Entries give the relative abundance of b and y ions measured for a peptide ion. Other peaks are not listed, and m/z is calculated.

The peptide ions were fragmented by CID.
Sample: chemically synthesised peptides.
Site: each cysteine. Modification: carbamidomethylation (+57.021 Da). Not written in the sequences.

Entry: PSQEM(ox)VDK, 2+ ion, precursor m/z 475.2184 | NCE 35
147.1128	117	y1+
185.0921	271	b2+
262.1397	130	y2+
313.1506	120	b3+
319.1467	39	y5++
361.2082	347	y3+
426.6920	420	y7++
442.1932	999	b4+
508.2436	194	y4+
589.2286	417	b5+
637.2861	197	y5+
688.2971	146	b6+
765.3447	280	y6+
803.3240	331	b7+
852.3768	242	y7+

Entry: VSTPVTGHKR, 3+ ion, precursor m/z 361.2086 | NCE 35
152.1106	4	y2++
175.1190	48	y1+
187.1077	35	b2+
220.6400	3	y3++
249.1508	2	y4++
288.1554	200	b3+
303.2139	33	y2+
349.2088	999	y6++
385.2082	4	b4+
390.2060	8	b8++
454.2534	79	b9++
484.2766	147	b5+
491.7751	38	y9++
497.2943	117	y4+
585.3243	1	b6+
598.3420	2	y5+
642.3457	3	b7+
794.4631	1	y7+

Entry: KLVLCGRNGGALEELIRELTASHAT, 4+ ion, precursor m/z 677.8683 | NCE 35
191.1026	1	y2+
208.1004	3	y4++
242.1863	23	b2+
294.1428	3	y6++
314.5165	5	b8+++
328.1616	29	y3+
329.1736	7	y9+++
336.1991	9	b6++
341.2547	24	b3+
352.5308	5	b10+++
376.2098	8	b11+++
413.9045	13	b12+++
414.2496	13	b7++
415.1936	46	y4+
415.2061	46	y8++
447.5771	3	y12+++
454.3388	32	b4+
456.9187	7	b13+++
471.2711	19	b8++
486.2307	31	y5+
490.5913	19	y13+++
493.2567	14	y9++
499.7818	22	b9++
528.2860	19	y14+++
528.2925	19	b10++
537.6276	2	b15+++
549.7988	27	y10++
563.8111	43	b11++
575.3223	24	b16+++
587.2784	57	y6+
606.3408	83	y11++
614.3694	54	b5+
620.3531	76	b12++
627.3560	91	b17+++
627.9937	91	y18+++
670.3702	50	b18+++
670.8621	50	y12++
671.3909	17	b6+
680.0274	8	y19+++
684.8745	46	b13++
699.0345	76	y20+++
700.3624	40	y7+
708.0649	105	b19+++
741.7474	139	b20+++
749.3958	114	b14++
752.3781	195	y21+++
765.4265	88	b21+++
791.9254	182	y14++
794.4372	460	b22+++
805.9378	59	b15++
827.4440	91	y15++
827.4920	91	b7+
829.4050	28	y8+
855.9547	94	y16++
860.7903	999	y24+++
884.4654	70	y17++
940.5304	35	b17++
941.4869	60	y18++
941.5349	60	b8+
985.5061	18	y9+
998.5564	19	b9+
1005.0516	15	b18++
1019.5374	11	y19++
1048.0482	25	y20++
1055.5779	13	b10+
1061.5938	95	b19++
1098.5902	8	y10+
1112.1176	25	b20++
1128.0635	67	y21++
1147.6361	48	b21++
1184.6055	9	y22++
1191.1521	40	b22++
1211.6743	1	y11+
1239.6991	3	b12+
1259.6815	1	b23++
1295.2001	1	b24++
1340.7168	2	y12+

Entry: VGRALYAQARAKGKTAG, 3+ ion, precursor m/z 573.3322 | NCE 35
217.1239	8	y5++
248.1241	37	y3+
249.1634	8	b5++
281.1714	5	y6++
313.1983	70	b3+
316.6899	33	y7++
366.2136	10	b7++
376.2191	31	y4+
384.2354	20	b4+
394.7405	11	y8++
430.2429	46	b8++
430.2591	46	y9++
433.2405	65	y5+
465.7614	675	b9++
494.2883	38	y10++
497.3195	83	b5+
529.8069	102	y11++
543.8120	204	b10++
561.3355	258	y6+
579.3306	34	b11++
611.3386	53	y12++
632.3726	45	y7+
643.3780	254	b12++
660.3828	45	b6+
667.8806	60	y13++
671.8887	115	b13++
703.3992	141	y14++
731.4199	75	b7+
735.9362	999	b14++
781.4497	6	y15++
786.4601	136	b15++
788.4737	28	y8+
859.4785	45	b8+
859.5108	45	y9+
930.5156	64	b9+
987.5694	11	y10+
1058.6066	1	y11+
1086.6167	7	b10+

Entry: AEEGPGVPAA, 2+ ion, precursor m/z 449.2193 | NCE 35
161.0921	29	y2+
201.0870	53	b2+
258.1448	865	y3+
330.1296	52	b3+
357.2133	88	y4+
387.1510	50	b4+
414.2347	213	y5+
484.2038	17	b5+
511.2875	70	y6+
541.2253	43	b6+
568.3090	99	y7+
640.2937	999	b7+
697.3515	29	y8+
737.3464	21	b8+
808.3835	111	b9+
826.3941	3	y9+

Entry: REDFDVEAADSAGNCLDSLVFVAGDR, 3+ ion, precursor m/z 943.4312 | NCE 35
286.1510	7	b2+
290.1459	12	y2+
332.1403	2	b5++
347.1674	136	y3+
382.2085	32	y7++
401.1779	25	b3+
418.2045	450	y4+
446.1958	22	b7++
482.2665	44	y9++
517.2329	243	b9++
517.2729	243	y5+
548.2463	15	b4+
574.7463	25	b10++
596.3220	21	y11++
618.2624	31	b11++
653.7809	30	b12++
663.2733	81	b5+
664.3413	975	y6+
676.3373	30	y12++
682.2917	26	b13++
733.3588	60	y13++
739.3131	41	b14++
761.8696	168	y14++
762.3417	168	b6+
763.4097	400	y7+
797.3881	76	y15++
819.3284	162	b15++
840.9041	95	y16++
875.8705	124	b16++
876.4938	252	y8+
891.3843	161	b7+
933.3840	39	b17++
933.9362	259	y18++
962.4214	106	b8+
963.5258	183	y9+
969.4547	52	y19++
1033.4420	544	b19++
1033.4585	544	b9+
1033.9761	544	y20++
1078.5527	265	y10+
1082.9762	999	b20++
1083.5103	999	y21++
1148.4855	164	b10+
1156.5104	347	b21++
1191.6368	142	y11+
1214.5579	57	y23++
1235.5175	77	b11+
1241.5632	662	b23++
1270.0740	61	b24++
1272.0714	52	y24++
1306.5546	99	b12+
1327.5874	79	b25++
1351.6675	66	y12+
1363.5760	51	b13+
1465.7104	11	y13+
1477.6190	40	b14+
1522.7318	77	y14+
1593.7689	18	y15+
1680.8010	1	y16+
1795.8279	7	y17+
1865.7606	2	b17+
1866.8651	6	y18+
1952.7927	3	b18+

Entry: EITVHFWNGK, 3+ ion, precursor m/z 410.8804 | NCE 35
147.1128	1	y1+
204.1343	2	y2+
243.1339	3	b2+
252.6319	1	y4++
290.6581	1	b5++
318.1772	11	y3+
326.1661	69	y5++
344.1816	1	b3+
394.6956	261	y6++
444.2298	134	y7++
457.2320	1	b7++
494.7536	999	y8++
504.2565	9	y4+
542.7642	1	b9++
580.3090	1	b5+
651.3250	3	y5+
788.3839	1	y6+

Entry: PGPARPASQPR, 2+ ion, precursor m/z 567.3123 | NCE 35
175.1190	77	y1+
240.1399	16	b5++
252.1343	10	b3+
272.1717	109	y2+
288.6663	8	b6++
323.1714	123	b4+
324.1848	36	b7++
328.1797	38	y6++
367.7008	15	b8++
400.2303	24	y3+
406.2303	41	y7++
479.2725	320	b5+
480.2565	94	b10++
487.2623	47	y4+
490.2752	230	y9++
518.7859	193	y10++
558.2994	999	y5+
576.3253	29	b6+
655.3522	961	y6+
734.3944	51	b8+
811.4533	67	y7+
862.4530	477	b9+
882.4904	6	y8+
959.5057	130	b10+
1036.5647	27	y10+